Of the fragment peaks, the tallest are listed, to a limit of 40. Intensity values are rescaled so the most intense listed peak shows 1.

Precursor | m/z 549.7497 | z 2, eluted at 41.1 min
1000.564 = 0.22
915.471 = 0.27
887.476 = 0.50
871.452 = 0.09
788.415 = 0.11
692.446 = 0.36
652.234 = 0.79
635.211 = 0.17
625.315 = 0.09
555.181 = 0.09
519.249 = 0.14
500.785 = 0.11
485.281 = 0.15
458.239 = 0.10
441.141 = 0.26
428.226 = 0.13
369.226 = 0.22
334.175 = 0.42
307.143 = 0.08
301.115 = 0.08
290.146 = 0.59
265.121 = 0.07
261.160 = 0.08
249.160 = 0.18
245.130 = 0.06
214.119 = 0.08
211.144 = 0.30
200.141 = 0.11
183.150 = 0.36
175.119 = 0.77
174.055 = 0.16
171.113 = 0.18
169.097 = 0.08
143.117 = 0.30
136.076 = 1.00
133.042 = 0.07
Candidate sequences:
1. AVYLPNC(+47.98)DR [fairly high]
Modifications: trioxidation on C7
Calculated monoisotopic mass: 1097.4812 Da
Share of listed intensity explained: 60%
Organism: Mus musculus
Order not shown by the fragments: A1-V2
Annotated peaks: 175.12 = y1; 290.15 = y2; 441.14 = y3; 555.18 = y4; 652.23 = y5; 171.11 = b2; 334.18 = b3; 635.21 = y5-NH3; 143.12 = a2; 183.15 = int LP-CO; 211.14 = int LP; 136.08 = imm Y

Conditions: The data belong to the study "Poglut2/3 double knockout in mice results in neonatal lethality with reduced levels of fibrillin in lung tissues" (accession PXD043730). The specimen is from Mus musculus. Conditioned serum-free medium (acetone precipitated) or decellularized ECM (urea scraped); reduced with TCEP, alkylated with iodoacetamide, trypsin digested, C18 ZipTip desalted; nanoLC C18 90 min gradient, Q Exactive Plus, positive mode, top-10 HCD DDA. The protease here was trypsin. The experiment used HCD for fragmentation.